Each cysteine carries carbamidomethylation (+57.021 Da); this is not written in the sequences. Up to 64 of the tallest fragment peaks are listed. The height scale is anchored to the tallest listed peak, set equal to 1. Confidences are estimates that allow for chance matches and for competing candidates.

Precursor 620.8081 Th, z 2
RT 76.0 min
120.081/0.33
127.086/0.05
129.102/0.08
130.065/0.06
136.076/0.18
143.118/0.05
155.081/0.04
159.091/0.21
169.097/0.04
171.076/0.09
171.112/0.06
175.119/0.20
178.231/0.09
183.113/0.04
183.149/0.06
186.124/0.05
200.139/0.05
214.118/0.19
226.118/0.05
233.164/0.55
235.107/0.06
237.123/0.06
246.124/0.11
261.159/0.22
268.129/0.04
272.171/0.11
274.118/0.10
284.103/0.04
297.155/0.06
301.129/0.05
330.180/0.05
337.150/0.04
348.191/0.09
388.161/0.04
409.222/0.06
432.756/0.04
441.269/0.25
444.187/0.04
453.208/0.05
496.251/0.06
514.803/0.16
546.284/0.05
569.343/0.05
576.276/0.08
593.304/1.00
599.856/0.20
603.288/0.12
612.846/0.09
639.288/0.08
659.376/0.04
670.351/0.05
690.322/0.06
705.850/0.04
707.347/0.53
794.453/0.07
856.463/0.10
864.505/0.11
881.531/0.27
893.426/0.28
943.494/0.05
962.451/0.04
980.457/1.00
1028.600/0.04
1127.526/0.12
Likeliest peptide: LFSWNPSYAR (high)
Modifications: none; Formula: C59H81N15O15; Mass error: -1.6 ppm; Share of listed intensity explained: 63%; Bonds covered: 8 of 9; Protein match: Lactadherin (MFGE8, Q08431); Protein positions: 259-268; Termini: one end was not made by the enzyme; Stretches of unproven order: Y8-A9
Explained peaks: 980.457 y(8), 593.304 y(5), 233.164 a(2), 707.347 y(6), 120.081 Imm-F, 893.426 y(7), 261.159 b(2), 159.091 Imm-W, 175.119 y(1), 136.076 Imm-Y, 1127.526 y(9), 246.124 internal SW-CO, 274.118 internal SW, 348.191 b(3), 576.276 y(5)-NH3, 235.107 internal FS, 496.251 y(4), 690.322 y(6)-NH3, 409.222 y(3), 297.155 y(5)²⁺, 330.180 b(3)-H2O, 301.129 internal WN, 388.161 internal SWN, 962.451 y(8)-H2O

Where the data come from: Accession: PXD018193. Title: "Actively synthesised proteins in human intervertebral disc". The sample was sourced from Homo sapiens. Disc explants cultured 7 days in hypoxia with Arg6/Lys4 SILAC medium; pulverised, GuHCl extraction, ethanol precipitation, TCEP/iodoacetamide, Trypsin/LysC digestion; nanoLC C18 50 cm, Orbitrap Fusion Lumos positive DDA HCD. Recorded for this sample: material: annulus fibrosus; treatment: ex vivo explant culture with heavy arginine and lysine in hypoxia (1% oxygen); time: 7 days; medium: arginine- and lysine-free alpha-MEM with 10% dialysed FBS, Arg6 and Lys4. Proteins were subjected to digestion with trypsin. Fragmentation was carried out by HCD, with Orbitrap Fusion Lumos as the instrument.